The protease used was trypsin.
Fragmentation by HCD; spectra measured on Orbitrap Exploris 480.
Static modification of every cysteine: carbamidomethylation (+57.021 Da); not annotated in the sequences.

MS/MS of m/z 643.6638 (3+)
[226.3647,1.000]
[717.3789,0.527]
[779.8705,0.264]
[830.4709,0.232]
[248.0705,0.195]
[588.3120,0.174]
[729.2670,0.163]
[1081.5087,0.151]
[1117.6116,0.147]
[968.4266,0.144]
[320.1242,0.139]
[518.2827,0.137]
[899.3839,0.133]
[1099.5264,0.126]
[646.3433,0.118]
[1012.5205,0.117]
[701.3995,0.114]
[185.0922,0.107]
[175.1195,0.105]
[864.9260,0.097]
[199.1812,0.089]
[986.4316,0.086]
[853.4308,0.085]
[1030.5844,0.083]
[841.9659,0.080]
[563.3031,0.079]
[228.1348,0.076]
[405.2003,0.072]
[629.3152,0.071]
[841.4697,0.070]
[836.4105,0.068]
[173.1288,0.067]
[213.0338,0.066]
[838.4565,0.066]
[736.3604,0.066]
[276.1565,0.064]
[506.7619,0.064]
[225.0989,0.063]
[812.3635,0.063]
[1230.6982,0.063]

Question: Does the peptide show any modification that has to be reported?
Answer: None.

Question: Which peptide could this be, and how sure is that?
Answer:
  SCNISHLSSLIAQLEEK [99%]

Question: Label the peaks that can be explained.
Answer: y6 = 717.3789, y7 = 830.4709, b2 = 248.0705, b10-H2O = 1081.5087, y10 = 1117.6116, b9-H2O = 968.4266, y4 = 518.2827, b10 = 1099.5264, y5 = 646.3433, b9 = 986.4316, y9 = 1030.5844, y15++ isotope = 841.9659, int(NI) = 228.1348, y3 = 405.2003, y5-NH3 = 629.3152, y15++ = 841.4697, y2 = 276.1565, int(SH) = 225.0989, b7 = 812.3635, y11 = 1230.6982

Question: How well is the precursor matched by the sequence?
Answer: The calculated m/z equals 643.6631; accordingly, the error equals +1.2 ppm.